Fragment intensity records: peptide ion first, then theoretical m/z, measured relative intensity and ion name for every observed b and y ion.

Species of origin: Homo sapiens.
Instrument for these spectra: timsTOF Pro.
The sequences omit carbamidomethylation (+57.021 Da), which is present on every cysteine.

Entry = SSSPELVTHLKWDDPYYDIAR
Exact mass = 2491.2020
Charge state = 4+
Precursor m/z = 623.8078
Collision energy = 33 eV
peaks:
  449.23,85 y7++
  474.27,69 y4
  488.20,66 b5
  637.33,59 y5
  721.34,100 y11++
  800.39,53 y6
  801.40,68 b8
  846.92,86 b15++
  897.45,26 y7
  1012.47,67 y8
  1313.58,42 y10

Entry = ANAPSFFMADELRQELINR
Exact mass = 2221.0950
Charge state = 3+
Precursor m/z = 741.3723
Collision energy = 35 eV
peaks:
  521.31,8 y8++
  644.37,46 y5
  678.87,56 y11++
  744.39,52 y12++
  817.92,92 y13++
  891.45,100 y14++
  934.97,59 y15++
  983.50,64 y16++
  1019.01,75 y17++

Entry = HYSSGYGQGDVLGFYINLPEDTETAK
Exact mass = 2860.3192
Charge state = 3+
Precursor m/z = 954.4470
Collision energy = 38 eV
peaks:
  445.71,39 y8++
  475.19,26 b4
  526.71,70 b10++
  576.24,49 b11++
  615.81,50 y11++
  632.78,44 b12++
  661.29,63 b13++
  664.31,43 y6
  695.28,39 b6
  734.83,40 b14++
  752.30,18 b7
  793.36,19 y7
  816.36,51 b15++
  855.93,21 y15++
  872.90,76 b16++
  890.41,100 y8
  929.92,46 b17++
  937.38,42 b9
  986.47,46 b18++
  1003.49,55 y9
  1117.54,64 y10
  1151.48,32 b11
  1165.56,20 y21++
  1207.55,46 b22++
  1230.62,15 y11
  1264.56,55 b12
  1321.58,38 b13
  1322.60,12 b24++
  1468.65,11 b14
  1597.77,13 y14

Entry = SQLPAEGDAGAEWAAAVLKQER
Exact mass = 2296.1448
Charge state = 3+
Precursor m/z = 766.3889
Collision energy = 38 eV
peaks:
  329.18,83 b3
  422.26,48 y7++
  432.22,70 y3
  493.29,91 y9++
  560.32,47 y4
  673.40,59 y5
  714.88,45 y13++
  772.47,81 y6
  798.36,56 b8
  807.92,81 y15++
  836.43,35 y16++
  843.50,54 y7
  900.95,71 y17++
  914.54,50 y8
  936.47,50 y18++
  984.99,100 y19++
  985.58,17 y9
  1041.53,66 y20++
  1171.66,34 y10
  1428.76,69 y13